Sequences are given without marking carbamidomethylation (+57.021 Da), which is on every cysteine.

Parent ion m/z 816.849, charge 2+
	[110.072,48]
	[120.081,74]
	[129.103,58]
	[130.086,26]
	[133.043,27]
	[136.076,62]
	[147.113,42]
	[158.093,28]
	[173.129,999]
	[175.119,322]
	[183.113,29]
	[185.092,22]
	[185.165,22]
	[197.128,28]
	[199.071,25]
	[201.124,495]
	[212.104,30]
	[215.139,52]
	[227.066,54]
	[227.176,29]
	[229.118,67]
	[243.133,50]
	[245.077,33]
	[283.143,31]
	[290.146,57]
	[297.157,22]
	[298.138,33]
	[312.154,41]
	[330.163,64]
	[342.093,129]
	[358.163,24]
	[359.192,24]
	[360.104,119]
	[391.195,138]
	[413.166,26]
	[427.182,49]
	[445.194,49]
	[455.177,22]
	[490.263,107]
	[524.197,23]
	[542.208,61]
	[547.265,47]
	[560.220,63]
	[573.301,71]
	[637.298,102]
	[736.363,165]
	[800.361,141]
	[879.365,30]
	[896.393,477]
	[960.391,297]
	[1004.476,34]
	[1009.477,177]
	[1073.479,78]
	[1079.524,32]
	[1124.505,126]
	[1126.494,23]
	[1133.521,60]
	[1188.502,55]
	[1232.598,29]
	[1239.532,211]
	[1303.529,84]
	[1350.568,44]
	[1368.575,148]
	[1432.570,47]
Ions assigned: 175.119 y1, 290.146 y2, 391.195 y3, 490.263 y4, 637.298 y5, 800.361 y6, 960.391 y7, 1073.479 y8, 1188.502 y9, 1303.529 y10, 1432.570 y11, 201.124 b2, 330.163 b3, 445.194 b4, 560.220 b5, 158.093 y1-17, 573.301 y5-64, 736.363 y6-64, 896.393 y7-64, 1009.477 y8-64, 1124.505 y9-64, 1239.532 y10-64, 1368.575 y11-64, 183.113 b2-18, 312.154 b3-18, 427.182 b4-18, 542.208 b5-18, 173.129 a2, 215.139 LE-28 internal, 227.066 ED-18 internal, 229.118 DI internal, 243.133 LE internal, 245.077 ED internal, 342.093 EDD-18 internal, 358.163 LED internal, 360.104 EDD internal, 133.043 Imm-C(cam), 136.076 Imm-Y
Proposed sequence: SLEDDICYM(ox)VTDR (99%)
Modified residues: oxidation on M9; Chemical formula: C66H105N17O27S2; Calculated mass: 1631.6807 Da; Intensity explained: 86%; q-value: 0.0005; Measured neutral mass: 1631.683 Da; Cleavage: one end was not made by the enzyme

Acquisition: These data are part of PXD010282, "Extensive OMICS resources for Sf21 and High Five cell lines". Organisms in this study: Spodoptera frugiperda and Trichoplusia ni. Digest: trypsin. Charge deconvolution was applied to those fragments whose charge was readable.